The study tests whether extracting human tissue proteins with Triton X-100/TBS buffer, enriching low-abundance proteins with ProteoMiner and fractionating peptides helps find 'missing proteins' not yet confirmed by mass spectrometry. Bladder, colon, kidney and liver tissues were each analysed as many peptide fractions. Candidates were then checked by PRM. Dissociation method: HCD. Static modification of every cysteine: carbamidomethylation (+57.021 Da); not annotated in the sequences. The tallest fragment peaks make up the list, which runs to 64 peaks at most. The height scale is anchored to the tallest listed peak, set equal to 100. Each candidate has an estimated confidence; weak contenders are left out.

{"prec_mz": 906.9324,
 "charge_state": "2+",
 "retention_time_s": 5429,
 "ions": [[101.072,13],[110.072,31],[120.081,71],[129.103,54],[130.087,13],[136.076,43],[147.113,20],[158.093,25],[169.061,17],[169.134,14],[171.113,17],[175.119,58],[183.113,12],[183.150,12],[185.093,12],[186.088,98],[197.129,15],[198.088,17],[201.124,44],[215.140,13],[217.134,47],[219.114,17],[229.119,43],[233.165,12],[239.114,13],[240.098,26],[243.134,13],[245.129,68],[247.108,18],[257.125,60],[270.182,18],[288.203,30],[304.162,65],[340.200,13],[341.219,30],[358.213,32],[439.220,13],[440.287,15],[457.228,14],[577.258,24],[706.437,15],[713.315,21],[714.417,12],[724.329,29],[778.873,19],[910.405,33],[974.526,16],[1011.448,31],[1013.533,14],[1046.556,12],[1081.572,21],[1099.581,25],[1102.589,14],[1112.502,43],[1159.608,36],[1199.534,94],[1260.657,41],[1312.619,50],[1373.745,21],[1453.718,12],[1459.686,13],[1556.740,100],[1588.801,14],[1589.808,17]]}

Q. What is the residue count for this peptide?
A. The peptide has 16 residues.

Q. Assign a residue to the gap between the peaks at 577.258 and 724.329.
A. The gap is 147.071, which matches phenylalanine (F), residue mass 147.068.

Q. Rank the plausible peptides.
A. NAAPFLSTTWFSADER (confidence 99%)

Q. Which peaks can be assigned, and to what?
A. 120.08 imm. F | 158.09 a2 | 169.06 b2-NH3 | 175.12 y1 | 183.11 internal-LS-H2O | 186.09 b2 | 201.12 internal-LS | 217.13 internal-PF-CO | 239.11 b3-H2O | 240.10 b3-NH3 | 245.13 internal-PF | 257.13 b3 | 304.16 y2 | 358.21 internal-PFL | 577.26 y5 | 724.33 y6 | 778.87 y13²⁺ | 910.41 y7 | 1011.45 y8 | 1112.50 y9 | 1199.53 y10 | 1312.62 y11 | 1459.69 y12 | 1556.74 y13

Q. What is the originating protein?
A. Solute carrier family 49 member 4 (SLC49A4, Q96SL1), residues 164 to 179.

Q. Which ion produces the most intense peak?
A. Ion: y13. m/z: 1556.740. Corresponds to the last 13 residues (PFLSTTWFSADER), charge 1+.

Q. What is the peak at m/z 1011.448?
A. The peak at m/z 1011.448 belongs to y8, i.e. the last 8 residues (TWFSADER), charge 1+.